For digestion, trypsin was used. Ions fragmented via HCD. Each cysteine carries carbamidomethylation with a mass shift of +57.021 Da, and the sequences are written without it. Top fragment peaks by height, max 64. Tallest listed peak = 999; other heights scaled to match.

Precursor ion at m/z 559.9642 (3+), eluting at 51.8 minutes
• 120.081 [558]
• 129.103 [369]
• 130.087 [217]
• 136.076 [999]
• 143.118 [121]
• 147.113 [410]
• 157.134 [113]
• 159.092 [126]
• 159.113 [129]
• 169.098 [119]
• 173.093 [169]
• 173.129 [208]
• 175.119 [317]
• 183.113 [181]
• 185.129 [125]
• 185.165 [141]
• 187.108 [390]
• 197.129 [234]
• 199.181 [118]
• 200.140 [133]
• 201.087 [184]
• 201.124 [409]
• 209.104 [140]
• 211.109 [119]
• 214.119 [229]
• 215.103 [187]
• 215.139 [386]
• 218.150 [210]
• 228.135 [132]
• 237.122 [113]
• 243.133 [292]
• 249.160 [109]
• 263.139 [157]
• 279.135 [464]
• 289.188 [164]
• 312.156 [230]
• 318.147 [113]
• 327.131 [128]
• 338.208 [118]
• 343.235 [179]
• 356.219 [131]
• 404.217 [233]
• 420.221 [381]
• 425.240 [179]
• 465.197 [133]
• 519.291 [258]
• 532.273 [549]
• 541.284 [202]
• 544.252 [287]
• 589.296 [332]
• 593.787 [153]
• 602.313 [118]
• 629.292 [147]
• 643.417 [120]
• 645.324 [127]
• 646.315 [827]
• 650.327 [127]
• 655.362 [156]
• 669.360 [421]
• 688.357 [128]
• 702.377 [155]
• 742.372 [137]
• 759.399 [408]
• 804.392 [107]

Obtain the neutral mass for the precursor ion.
That works out to 1676.871 Da: (m/z − 1.00728) × 3.

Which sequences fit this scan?
ELIYTAEVLNGADAAK
How sure: firm
Could also be: none

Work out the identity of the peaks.
147.113	y1
218.150	y2
289.188	y3
404.217	y4
532.273	y6
646.315	y7
759.399	y8
243.133	b2
356.219	b3
129.103	y1-H2O
130.087	y1-NH3
200.140	y2-H2O
201.124	y2-NH3
629.292	y7-NH3
742.372	y8-NH3
338.208	b3-H2O
602.313	b5-H2O
215.139	a2
465.197	int(YTAE)
136.076	Y immonium